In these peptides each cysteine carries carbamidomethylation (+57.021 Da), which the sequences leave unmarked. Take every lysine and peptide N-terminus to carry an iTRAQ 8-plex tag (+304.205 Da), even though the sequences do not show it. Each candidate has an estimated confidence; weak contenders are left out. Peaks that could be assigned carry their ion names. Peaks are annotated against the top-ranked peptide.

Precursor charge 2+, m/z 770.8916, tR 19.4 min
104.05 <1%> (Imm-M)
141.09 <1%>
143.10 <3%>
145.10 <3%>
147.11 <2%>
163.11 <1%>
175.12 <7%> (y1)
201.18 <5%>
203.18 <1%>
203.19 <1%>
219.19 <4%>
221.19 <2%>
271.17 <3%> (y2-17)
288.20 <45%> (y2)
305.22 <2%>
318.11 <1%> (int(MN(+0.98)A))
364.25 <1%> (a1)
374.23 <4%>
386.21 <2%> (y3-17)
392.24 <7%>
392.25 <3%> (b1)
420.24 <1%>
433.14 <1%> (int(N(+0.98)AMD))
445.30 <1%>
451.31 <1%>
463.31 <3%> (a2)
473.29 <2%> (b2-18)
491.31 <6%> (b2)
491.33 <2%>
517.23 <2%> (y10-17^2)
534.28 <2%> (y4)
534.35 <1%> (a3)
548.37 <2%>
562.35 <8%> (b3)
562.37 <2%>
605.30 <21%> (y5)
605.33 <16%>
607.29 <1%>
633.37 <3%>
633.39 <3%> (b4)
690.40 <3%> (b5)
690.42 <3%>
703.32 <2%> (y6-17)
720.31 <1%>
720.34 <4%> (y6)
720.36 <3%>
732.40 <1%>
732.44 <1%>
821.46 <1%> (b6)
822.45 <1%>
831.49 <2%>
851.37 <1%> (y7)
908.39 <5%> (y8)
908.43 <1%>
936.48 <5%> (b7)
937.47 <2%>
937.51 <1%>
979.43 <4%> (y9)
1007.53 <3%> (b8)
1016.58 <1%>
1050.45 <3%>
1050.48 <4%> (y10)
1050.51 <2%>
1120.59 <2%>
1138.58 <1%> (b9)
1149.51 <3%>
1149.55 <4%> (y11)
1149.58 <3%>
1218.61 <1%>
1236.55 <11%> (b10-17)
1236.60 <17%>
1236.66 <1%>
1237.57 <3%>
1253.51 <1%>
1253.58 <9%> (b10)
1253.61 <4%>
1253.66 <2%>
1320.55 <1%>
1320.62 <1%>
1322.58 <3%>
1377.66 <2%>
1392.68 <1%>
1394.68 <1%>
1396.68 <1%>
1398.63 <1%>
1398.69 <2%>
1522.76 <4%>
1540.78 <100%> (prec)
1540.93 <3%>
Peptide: SVAAGMN(+0.98)AMDLR
Confidence in the match: 99%
PTMs: deamidation on N7
Calculated mass: 1539.7692 Da
Precursor mass error: -0.4 ppm
Intensity explained: 64%

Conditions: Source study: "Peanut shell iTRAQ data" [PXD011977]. organism=Arachis hypogaea. Sample details: run type: fraction series; material: shell; extract: high-pH reversed-phase peptide fraction; itraq channels: mixed treatment conditions. The digestion used trypsin. Instrument = TripleTOF 5600.